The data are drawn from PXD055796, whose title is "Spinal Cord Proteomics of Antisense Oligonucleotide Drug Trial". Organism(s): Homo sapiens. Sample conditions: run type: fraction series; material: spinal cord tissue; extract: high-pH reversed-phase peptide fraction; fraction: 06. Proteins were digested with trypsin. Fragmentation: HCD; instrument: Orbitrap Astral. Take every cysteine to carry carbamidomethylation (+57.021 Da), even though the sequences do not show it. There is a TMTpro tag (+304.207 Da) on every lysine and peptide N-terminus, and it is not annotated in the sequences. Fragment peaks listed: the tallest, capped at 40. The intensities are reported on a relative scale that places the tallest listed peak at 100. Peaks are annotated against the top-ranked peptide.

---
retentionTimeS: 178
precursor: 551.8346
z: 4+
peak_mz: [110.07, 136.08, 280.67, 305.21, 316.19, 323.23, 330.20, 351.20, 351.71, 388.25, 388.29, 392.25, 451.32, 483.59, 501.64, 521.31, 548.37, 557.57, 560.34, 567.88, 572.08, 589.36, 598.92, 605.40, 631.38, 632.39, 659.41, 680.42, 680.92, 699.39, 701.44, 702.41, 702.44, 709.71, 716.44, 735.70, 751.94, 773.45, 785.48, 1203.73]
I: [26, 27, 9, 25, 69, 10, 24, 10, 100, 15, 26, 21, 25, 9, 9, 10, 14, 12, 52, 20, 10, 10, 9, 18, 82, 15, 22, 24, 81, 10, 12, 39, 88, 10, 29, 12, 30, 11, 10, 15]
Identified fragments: y1 +K (451.32) | y2 +P (548.37) | y3 +G (605.40) | y4 +P (702.44) | y5^2 +K (567.88) | y6^2 +E (632.39) | y7^2 +P (680.92) | y8^2 +A (716.44) | y9^3 +A (501.64) | b1 +S (392.25) | b3 +PA (560.34) | b4 +A (631.38) | b5 +A (702.41) | b6 +A (773.45) | b10^2 (751.94) | int. PEK (659.41) | intact tag (305.21)
Shortlist:
#1 SPAAAAAPEKPGPK	99%
Elemental formula: C81[13C]21H169N19[15N]6O27
Share of listed intensity explained: 55%
Backbone bonds with an ion: 12 of 13
From protein: CAP-Gly domain-containing linker protein 2 (CLIP2, Q9UDT6)
Protein positions: 54-67
Protein's organism: Homo sapiens
Precursor neutral mass: 2203.309 Da
Peptide ends: one end was not made by the enzyme